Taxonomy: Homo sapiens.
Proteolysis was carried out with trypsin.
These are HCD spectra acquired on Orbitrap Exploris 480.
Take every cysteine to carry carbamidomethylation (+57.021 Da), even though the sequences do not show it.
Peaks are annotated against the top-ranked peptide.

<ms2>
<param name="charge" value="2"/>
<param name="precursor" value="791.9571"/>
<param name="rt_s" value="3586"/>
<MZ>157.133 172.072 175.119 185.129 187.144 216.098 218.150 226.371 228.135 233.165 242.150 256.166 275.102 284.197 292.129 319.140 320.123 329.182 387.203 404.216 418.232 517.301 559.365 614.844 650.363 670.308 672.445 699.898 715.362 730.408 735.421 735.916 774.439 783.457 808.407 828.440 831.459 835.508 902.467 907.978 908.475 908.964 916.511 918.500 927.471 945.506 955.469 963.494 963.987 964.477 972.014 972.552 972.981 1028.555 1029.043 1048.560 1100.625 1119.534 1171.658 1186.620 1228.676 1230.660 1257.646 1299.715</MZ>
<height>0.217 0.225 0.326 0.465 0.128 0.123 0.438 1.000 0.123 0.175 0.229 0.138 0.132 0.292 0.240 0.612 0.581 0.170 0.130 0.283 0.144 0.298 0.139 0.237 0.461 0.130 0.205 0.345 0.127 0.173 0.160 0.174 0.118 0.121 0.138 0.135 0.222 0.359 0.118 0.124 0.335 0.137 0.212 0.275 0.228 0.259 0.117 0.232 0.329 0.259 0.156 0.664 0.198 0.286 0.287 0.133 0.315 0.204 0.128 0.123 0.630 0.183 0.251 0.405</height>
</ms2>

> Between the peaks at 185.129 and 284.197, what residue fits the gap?
The gap comes to 99.068. The residue that fits is valine (V), residue mass 99.068.

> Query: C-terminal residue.
Arginine, written R.

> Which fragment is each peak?
157.133 -> a2, 175.119 -> y1, 185.129 -> b2, 228.135 -> VAG internal, 242.150 -> AVA internal, 284.197 -> b3, 559.365 -> y5, 614.844 -> y11(2+), 650.363 -> y12(2+), 672.445 -> y6, 699.898 -> y13(2+), 730.408 -> b8-18, 735.421 -> y14(2+), 835.508 -> y7, 972.552 -> y8, 1100.625 -> y9, 1171.658 -> y10, 1228.676 -> y11, 1299.715 -> y12

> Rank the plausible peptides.
1) IAVAGAQHYLSAILR - 0.99

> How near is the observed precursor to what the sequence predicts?
Calculation gives m/z 791.9568, hence an error of +0.3 ppm.